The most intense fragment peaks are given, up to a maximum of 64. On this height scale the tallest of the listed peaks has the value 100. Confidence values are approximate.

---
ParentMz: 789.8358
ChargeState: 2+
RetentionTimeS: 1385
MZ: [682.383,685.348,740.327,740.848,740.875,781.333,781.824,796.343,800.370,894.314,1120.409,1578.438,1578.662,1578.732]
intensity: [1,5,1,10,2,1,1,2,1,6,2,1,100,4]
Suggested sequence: VRY[Phospho]S[Phospho]LDPENPTK
Assignment confidence: strong
Explained intensity: 92%
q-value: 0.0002
Protein match: Large ribosomal subunit protein uL22 (RPL17, P18621)
Location: 2-13
Species: Homo sapiens
Neutral mass: 1577.657 Da
Peaks accounted for: 685.348 y6+, 740.848 precursor-H3PO4++, 781.333 precursor-NH3++, 796.343 b6-H3PO4+, 800.370 y7+, 894.314 b6+, 1120.409 b8+, 1578.662 precursor+

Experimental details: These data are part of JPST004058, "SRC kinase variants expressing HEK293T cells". Sample organism: Homo sapiens. Recorded for this sample: strain: HEK293T; material: cell lysate; extract: TiO2 phosphopeptide enrichment. The protease here was trypsin.